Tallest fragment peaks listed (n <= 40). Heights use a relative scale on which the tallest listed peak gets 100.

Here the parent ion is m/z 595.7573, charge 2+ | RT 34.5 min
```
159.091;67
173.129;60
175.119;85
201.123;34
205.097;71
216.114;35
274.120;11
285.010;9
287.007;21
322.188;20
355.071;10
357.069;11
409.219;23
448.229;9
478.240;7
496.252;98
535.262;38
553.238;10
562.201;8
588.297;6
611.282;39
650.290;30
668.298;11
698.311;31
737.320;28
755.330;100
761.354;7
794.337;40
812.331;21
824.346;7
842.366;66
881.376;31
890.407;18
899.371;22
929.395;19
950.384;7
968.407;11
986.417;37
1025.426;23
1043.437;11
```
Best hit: not identified

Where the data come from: Biological source: Salmo salar. Plasma diluted to 40 µg protein, in-solution trypsin digestion, ZipTip C18 cleanup; nanoLC on 50 cm Acclaim PepMap C18 coupled to Q Exactive, DDA top-10 HCD, label-free MS1 quantification with MaxQuant. Sample details: material: blood plasma. The protease here was trypsin. The mass spectrometer was Q Exactive.